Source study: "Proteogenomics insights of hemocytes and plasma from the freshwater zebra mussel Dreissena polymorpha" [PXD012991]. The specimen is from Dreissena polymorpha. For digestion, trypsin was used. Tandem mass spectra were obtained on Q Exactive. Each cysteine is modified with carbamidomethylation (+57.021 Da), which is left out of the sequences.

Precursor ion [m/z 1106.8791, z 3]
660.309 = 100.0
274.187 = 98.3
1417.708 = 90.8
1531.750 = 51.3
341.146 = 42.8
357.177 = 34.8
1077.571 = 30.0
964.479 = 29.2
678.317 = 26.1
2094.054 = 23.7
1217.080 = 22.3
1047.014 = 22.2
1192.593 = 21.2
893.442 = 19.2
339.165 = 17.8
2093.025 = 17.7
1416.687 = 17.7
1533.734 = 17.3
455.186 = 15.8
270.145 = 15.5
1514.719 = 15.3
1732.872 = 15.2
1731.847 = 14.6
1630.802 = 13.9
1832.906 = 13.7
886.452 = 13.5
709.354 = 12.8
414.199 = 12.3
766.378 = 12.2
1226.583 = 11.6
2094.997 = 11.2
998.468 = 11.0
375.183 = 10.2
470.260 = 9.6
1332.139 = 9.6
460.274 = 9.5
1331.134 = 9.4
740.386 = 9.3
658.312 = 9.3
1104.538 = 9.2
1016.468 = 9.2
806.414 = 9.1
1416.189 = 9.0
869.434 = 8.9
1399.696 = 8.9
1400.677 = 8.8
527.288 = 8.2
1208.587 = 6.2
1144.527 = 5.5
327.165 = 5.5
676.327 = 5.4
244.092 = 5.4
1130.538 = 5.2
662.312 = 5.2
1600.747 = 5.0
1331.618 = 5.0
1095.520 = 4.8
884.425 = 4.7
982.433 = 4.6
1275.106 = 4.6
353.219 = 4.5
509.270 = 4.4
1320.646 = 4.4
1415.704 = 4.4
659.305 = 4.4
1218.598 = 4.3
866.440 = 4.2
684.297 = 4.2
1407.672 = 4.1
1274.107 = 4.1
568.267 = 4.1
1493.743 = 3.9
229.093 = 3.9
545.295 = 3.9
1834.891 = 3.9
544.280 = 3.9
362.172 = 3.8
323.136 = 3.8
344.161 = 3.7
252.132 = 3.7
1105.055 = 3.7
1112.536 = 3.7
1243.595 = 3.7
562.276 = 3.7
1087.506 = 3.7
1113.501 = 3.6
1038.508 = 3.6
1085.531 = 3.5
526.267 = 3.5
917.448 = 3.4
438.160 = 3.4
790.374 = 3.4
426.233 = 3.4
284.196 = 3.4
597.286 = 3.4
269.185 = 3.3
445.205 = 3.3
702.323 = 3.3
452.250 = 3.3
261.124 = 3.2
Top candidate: LSSSIGINNPENPYTTVNPQDIASKW[Oxidation]SDVR
Estimated confidence: medium, 70%
Neutral mass: 3317.615 Da
Peak assignments: {"y5-H2O": 660.31, "y2": 274.19, "y12": 1417.71, "y13": 1531.75, "internal-NPE": 341.15, "b4-H2O": 357.18, "y9": 1077.57, "y8": 964.48, "y5": 678.32, "y21(2+)": 1217.08, "y18(2+)": 1047.01, "y10": 1192.59, "y7": 893.44, "y18": 2093.03, "y25(2+) isotope": 1416.69, "internal-NNPE": 455.19, "b3-H2O": 270.15, "y13-NH3": 1514.72, "y15": 1731.85, "y14": 1630.80, "y16": 1832.91, "b9": 886.45, "y12(2+)": 709.35, "y13(2+)": 766.38, "b12": 1226.58, "b4": 375.18, "b5-H2O": 470.26, "y23(2+)": 1331.13, "y6": 806.41, "y25(2+)": 1416.19, "b9-NH3": 869.43, "y12-H2O": 1399.70, "y12-NH3": 1400.68, "b6-H2O": 527.29, "b12-H2O": 1208.59, "internal-PYTTVN": 676.33, "internal-EN": 244.09, "b11-NH3": 1095.52, "y11": 1320.65, "y15(2+)": 866.44, "y25-NH3(2+)": 1407.67, "y22(2+)": 1274.11, "internal-NN": 229.09, "b6": 545.30, "internal-PYT": 362.17, "internal-NPE-H2O": 323.14, "internal-PYT-H2O": 344.16, "b11": 1112.54, "y18-NH3(2+)": 1038.51, "internal-IGI": 284.20, "internal-PY": 261.12}